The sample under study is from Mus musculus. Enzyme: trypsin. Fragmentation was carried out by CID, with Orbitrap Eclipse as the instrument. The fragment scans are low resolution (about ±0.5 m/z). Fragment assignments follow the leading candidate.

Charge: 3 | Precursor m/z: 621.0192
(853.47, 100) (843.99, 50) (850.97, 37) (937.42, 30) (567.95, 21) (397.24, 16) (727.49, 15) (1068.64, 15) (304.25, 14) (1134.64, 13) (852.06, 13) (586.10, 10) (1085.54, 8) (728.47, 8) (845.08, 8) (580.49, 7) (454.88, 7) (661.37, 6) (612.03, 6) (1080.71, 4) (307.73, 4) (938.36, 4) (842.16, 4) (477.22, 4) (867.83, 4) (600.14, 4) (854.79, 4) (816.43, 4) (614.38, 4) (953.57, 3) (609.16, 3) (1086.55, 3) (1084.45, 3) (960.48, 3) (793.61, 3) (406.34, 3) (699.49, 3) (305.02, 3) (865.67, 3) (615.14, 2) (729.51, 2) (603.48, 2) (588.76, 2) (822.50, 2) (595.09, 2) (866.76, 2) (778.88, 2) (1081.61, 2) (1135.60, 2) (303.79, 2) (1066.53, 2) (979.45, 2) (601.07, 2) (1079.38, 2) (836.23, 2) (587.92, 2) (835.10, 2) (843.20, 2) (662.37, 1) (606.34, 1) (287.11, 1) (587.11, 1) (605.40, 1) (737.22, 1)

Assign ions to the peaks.
793.61 y4, 397.24 y4 2+, 454.88 y5 2+, 1134.64 y7, 567.95 y7 2+, 406.34 b1, 614.38 b3, 307.73 b3 2+, 727.49 b4, 953.57 b6, 1068.64 b7, 843.99 b10 2+, 1135.60 y7 isotope

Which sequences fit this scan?
[+304.2071]-TAHIPEDAK[+304.2071]DR (0.99)

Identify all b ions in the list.
b1, b3, b4, b6, b7 and b10.

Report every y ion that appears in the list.
y4, y5 and y7.

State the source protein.
Retinol-binding protein 3 (Rbp3, P49194), residues 998 to 1008.

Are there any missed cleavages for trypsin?
n = 1; after K9.